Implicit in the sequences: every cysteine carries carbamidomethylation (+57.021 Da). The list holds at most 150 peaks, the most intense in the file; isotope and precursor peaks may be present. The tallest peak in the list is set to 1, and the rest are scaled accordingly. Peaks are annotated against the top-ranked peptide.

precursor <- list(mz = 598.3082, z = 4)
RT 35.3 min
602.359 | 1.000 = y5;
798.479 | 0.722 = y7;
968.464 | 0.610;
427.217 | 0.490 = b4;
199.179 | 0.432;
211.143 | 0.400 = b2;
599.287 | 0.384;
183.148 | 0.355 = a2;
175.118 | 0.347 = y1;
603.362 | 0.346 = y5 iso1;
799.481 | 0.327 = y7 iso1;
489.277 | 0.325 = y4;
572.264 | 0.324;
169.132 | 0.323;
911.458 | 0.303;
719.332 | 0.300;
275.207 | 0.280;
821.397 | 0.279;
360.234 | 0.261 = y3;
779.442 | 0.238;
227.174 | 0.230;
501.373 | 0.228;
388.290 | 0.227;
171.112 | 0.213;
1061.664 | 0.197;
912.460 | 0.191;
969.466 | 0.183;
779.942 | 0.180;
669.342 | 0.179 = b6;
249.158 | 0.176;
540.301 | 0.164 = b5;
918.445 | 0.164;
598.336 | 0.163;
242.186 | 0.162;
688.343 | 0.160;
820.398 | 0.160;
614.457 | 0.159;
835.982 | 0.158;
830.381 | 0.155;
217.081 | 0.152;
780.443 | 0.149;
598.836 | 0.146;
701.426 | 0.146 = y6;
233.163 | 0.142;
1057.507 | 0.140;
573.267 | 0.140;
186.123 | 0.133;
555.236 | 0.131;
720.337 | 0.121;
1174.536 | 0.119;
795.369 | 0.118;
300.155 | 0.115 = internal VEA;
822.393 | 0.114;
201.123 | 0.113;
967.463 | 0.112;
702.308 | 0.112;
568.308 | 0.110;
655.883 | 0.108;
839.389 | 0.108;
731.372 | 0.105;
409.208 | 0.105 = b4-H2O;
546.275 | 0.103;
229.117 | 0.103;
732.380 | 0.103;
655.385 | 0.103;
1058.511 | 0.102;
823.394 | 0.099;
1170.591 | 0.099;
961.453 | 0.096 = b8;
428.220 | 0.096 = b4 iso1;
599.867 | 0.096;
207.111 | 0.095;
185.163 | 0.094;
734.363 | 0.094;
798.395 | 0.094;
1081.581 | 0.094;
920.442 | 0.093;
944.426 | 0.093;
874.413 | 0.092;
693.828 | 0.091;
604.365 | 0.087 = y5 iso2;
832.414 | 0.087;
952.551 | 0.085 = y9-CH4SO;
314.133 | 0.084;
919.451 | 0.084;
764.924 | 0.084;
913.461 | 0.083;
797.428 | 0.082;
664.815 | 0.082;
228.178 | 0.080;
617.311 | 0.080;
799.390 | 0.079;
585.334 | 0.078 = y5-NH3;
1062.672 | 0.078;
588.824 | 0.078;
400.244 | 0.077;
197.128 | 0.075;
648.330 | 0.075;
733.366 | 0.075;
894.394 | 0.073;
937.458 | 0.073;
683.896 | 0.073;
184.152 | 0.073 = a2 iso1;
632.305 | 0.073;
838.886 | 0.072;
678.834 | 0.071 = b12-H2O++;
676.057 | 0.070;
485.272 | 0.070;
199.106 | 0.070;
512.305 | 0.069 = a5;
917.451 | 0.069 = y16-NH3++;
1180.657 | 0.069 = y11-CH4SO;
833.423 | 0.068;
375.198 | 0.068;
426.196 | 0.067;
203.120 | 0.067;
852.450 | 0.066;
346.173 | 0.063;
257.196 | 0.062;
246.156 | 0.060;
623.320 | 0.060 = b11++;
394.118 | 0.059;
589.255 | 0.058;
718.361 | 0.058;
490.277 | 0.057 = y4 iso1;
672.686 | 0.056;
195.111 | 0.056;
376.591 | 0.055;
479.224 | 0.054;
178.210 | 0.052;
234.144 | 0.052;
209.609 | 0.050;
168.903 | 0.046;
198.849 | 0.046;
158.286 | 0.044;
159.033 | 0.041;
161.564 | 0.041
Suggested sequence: [Delta:H(2)C(2)]-LATDLEEYGKVEAM[Oxidation]PVLEGKR, very likely
PTMs: an acetaldehyde adduct on the N-terminus and oxidation on M14; Monoisotopic mass: 2389.2199 Da; Error: -6.8 ppm; Share of listed intensity explained: 31%; Cleavages seen: 12 of 20; From protein: Translation initiation factor IF-3 (Fjoh_0025, A5FP02); Residues: 98-118; Taxon: Flavobacterium johnsoniae

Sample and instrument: Organism(s): Flavobacterium johnsoniae UW101. Experimental condition: strain: UW101; material: soluble fraction; extract: SDS-PAGE gel bands, trypsin digest. Digestion of the proteins employed trypsin. Instrument = Orbitrap Fusion Lumos.